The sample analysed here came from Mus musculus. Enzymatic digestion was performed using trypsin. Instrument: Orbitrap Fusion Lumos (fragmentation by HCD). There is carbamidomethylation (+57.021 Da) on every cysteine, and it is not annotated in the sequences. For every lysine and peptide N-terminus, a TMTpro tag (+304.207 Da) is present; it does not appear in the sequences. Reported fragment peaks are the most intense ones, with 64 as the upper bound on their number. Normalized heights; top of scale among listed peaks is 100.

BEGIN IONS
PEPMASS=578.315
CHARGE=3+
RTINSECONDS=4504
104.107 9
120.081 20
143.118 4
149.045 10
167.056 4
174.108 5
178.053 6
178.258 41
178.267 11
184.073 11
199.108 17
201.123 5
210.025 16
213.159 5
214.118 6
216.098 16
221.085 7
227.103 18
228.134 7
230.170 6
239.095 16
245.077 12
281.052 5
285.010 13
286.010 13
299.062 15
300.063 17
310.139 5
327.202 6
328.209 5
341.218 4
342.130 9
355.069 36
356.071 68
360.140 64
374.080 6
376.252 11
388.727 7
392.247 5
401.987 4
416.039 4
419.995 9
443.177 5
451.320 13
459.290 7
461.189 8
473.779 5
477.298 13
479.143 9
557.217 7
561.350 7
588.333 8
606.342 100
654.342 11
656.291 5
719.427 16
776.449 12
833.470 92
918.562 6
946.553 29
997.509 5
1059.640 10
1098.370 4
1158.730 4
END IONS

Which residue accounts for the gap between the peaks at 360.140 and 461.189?
Gap of 101.049 observed, consistent with residue mass 101.048 for threonine (T).

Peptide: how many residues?
Peptide length = 14 residues.

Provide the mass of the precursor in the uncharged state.
1731.923 Da, calculated as (m/z − 1.00728) × 3.

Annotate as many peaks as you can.
199.108 int(TP); 213.159 int(LV); 214.118 int(VN); 216.098 int(NT); 227.103 int(PE); 228.134 int(IGG); 245.077 y2-H2O; 327.202 int(LVN); 341.218 int(IGGI); 342.130 y3-H2O; 360.140 y3; 376.252 b1; 443.177 y4-H2O; 459.290 b2-H2O; 461.189 y4; 477.298 b2; 557.217 y5-H2O; 588.333 b3-H2O; 606.342 b3; 656.291 y6-H2O; 719.427 b4; 776.449 b5; 833.470 b6; 918.562 a7; 946.553 b7; 1059.640 b8

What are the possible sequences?
1. ATEIGGILVNTPED	high, 99%

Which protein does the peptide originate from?
Bifunctional epoxide hydrolase 2 (Ephx2, P34914), residues 421 to 434.